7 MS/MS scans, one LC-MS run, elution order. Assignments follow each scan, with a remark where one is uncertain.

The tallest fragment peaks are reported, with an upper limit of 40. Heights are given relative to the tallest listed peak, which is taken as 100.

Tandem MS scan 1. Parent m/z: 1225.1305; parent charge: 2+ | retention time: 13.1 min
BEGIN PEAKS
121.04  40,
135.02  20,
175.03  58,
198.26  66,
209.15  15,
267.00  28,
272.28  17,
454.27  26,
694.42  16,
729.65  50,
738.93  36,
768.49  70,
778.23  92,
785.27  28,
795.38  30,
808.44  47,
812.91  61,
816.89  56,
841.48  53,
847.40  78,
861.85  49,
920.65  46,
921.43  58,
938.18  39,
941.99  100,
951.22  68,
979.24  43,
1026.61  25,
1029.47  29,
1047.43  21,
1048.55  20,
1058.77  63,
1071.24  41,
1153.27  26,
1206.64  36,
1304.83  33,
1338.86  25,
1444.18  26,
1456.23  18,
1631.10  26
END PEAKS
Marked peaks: no assignments
Interpretation: no peptide assigned

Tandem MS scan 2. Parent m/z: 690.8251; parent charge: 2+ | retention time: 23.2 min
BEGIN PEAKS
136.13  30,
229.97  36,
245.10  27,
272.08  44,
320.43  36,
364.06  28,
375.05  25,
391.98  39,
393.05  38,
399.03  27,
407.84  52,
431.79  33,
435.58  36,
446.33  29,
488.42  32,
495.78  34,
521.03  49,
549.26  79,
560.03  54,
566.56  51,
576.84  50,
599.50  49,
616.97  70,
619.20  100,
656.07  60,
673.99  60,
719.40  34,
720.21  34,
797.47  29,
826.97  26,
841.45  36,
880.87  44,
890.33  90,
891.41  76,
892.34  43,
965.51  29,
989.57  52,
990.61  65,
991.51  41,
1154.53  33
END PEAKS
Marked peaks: no assignments
Interpretation: unassigned

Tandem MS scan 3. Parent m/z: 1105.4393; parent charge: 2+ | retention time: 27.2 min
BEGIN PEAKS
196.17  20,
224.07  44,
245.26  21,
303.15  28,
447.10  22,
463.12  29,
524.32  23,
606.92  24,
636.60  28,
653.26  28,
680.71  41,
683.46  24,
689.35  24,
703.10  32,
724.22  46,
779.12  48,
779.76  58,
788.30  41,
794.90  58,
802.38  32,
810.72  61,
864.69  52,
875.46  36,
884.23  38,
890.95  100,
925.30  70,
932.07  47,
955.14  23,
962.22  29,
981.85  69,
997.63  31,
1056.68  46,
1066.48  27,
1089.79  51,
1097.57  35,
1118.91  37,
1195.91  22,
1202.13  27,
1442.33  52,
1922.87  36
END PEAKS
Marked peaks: no assignments
Interpretation: no confident match

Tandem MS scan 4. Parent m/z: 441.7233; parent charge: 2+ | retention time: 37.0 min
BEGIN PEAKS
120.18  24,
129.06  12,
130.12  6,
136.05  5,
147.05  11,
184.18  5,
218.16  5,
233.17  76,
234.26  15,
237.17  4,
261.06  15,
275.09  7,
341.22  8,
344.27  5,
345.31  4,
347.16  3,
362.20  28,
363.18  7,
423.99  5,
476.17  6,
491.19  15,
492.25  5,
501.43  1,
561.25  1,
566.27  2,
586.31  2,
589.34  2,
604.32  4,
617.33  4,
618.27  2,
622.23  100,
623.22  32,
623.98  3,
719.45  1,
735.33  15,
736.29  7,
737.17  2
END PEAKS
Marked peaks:
y1 +K: 147.05
y2 +A: 218.16
y3 +G: 275.09
y4 +S: 362.20
y5 +E: 491.19
y6 +M: 622.23
y7 +I: 735.33
b2 +FI: 261.06
b7: 736.29
y1-H2O: 129.06
y4-H2O: 344.27
y6-H2O: 604.32
a2: 233.17
y4+i: 363.18
y5+i: 492.25
y6+i: 623.22
b7+i: 737.17
Interpretation: FIMESGAK (confidence 0.99)
Modified residues: none
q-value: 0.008
From protein: DNA-(apurinic or apyrimidinic site) lyase (rps3, Q7ZVD9)

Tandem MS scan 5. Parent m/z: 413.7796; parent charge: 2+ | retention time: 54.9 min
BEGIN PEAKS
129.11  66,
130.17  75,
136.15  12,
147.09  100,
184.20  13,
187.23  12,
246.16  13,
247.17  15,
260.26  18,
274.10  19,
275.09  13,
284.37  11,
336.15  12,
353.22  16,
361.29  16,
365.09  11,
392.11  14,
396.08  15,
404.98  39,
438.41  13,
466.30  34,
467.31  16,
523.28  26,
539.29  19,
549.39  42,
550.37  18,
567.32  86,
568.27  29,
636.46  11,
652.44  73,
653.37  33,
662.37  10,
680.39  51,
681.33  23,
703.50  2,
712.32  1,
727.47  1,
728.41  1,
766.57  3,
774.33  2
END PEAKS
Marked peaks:
y1 +K: 147.09
y2 +I: 260.26
y3 +T: 361.29
y6 +RPI: 727.47
b3 +VRP: 353.22
b4 +I: 466.30
b5 +T: 567.32
b5²⁺: 284.37
b6 +I: 680.39
y1-H2O: 129.11
b3-NH3: 336.15
b5-H2O: 549.39
b6-H2O: 662.37
parent-H2O²⁺: 404.98
b5-H2O+i: 550.37
b5+i: 568.27
b6+i: 681.33
Interpretation: VRPITIK (confidence 0.80) / none of these (confidence 0.20)

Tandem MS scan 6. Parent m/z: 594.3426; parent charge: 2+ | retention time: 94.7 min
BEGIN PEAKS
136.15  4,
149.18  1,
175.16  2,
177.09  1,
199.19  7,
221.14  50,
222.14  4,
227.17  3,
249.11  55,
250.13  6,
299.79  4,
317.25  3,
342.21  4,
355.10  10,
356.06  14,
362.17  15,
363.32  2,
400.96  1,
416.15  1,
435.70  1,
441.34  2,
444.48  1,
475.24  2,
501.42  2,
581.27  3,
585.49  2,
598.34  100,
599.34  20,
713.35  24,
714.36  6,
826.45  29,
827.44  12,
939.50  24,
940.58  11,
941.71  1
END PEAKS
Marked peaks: no assignments
Interpretation: not identified

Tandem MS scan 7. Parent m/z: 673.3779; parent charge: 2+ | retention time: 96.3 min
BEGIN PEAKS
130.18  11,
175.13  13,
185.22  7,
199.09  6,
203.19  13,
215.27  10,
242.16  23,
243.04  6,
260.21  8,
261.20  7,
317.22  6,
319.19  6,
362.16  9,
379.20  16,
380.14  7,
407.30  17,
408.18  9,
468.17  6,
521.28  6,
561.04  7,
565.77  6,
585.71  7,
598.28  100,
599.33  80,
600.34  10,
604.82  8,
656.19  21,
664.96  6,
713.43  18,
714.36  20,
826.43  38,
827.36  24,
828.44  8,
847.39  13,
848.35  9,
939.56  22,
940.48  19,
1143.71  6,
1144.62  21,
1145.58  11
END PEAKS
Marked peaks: no assignments
Interpretation: no reliable match

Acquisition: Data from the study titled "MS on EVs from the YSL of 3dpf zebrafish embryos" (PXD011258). Sampled organism(s): Danio rerio. Sample conditions: material: extracellular vesicles. The protease here was trypsin. The mass spectrometer used was LTQ Orbitrap, with HCD as the fragmentation method. Fragment m/z values are accurate only to about 0.5.